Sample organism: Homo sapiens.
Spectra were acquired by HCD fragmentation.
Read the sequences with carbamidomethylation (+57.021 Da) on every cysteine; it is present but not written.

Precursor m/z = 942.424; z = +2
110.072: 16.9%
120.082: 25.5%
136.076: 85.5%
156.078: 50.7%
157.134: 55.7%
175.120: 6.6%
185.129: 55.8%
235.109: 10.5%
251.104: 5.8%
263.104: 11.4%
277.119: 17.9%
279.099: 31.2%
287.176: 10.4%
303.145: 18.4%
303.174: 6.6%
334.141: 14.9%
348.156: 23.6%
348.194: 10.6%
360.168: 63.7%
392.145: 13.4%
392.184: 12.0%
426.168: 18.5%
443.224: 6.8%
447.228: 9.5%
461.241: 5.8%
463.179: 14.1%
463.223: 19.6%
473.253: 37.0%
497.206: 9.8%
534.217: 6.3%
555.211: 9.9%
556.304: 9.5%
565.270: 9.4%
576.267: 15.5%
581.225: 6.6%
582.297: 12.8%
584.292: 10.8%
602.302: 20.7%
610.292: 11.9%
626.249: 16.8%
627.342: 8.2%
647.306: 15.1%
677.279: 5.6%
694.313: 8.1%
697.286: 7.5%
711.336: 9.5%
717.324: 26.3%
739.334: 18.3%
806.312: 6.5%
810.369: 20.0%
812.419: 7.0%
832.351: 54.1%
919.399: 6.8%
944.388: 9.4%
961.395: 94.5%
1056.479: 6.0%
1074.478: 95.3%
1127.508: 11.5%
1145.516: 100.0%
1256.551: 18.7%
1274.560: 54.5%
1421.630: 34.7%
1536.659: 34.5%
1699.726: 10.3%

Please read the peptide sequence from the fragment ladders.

The neutral mass of the precursor (m/z 942.424, 2+) is 1882.833 Da.

y-ion series, C-terminus onward, starting at 19.018 (water plus a proton):
y1 156.078: +137.060 = H
y2 303.145: +147.067 = F
y3 360.168: +57.023 = G
y4 473.253: +113.085 = L/I
y5 602.302: +129.049 = E
y6 717.324: +115.022 = D
y7 832.351: +115.027 = D
y8 961.395: +129.044 = E
y9 1074.478: +113.083 = L/I
y10 1145.516: +71.038 = A
y11 1274.560: +129.044 = E
y12 1421.630: +147.070 = F
y13 1536.659: +115.029 = D
y14 1699.726: +163.067 = Y
Subtracting the last y ion from MH+: 184.11 = a gap that fits A + L/I (order open)

b ions: N-terminus first, starting mass one proton (1.007):
b2 185.129: +184.122 = a gap that fits A + L/I (order open)
b3 348.194: +163.065 = Y
b4 463.223: +115.029 = D
b5 610.292: +147.069 = F
b6 739.334: +129.042 = E
b7 810.369: +71.035 = A

Putting the steps together: <gap 184.122>YDFEALEDDELGFH. This is not a full sequence. Each L may be isoleucine.

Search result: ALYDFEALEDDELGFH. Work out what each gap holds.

The gap of 184.122 is AL, calculated 184.121.
The whole peptide comes to 1882.826 Da, against 1882.833 measured.

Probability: 0.99
Fragment annotation: y10 (1145.516), y9 (1074.478), y8 (961.395), Imm-Y (136.076), y3 (360.168), b2 (185.129), a2 (157.134), y11 (1274.560), y7 (832.351), y1 (156.078), y4 (473.253), y12 (1421.630), y13 (1536.659), int(YD) (279.099), y6 (717.324), Imm-F (120.082), int(FEA) (348.156), y5 (602.302), b7 (810.369), b4 (463.223), y11-H2O (1256.551), int(YDF) (426.168), y2 (303.145), b6 (739.334), int(FE) (277.119), Imm-H (110.072), int(DFE) (392.145), a5 (582.297), int(LYD) (392.184), b5 (610.292), y10-H2O (1127.508), int(DF) (263.104), y5-H2O (584.292), b3 (348.194), int(DF-CO) (235.109), y14 (1699.726), int(YDFE) (555.211), int(ELGF) (447.228), a6 (711.336), int(FEAL) (461.241), int(YD-CO) (251.104)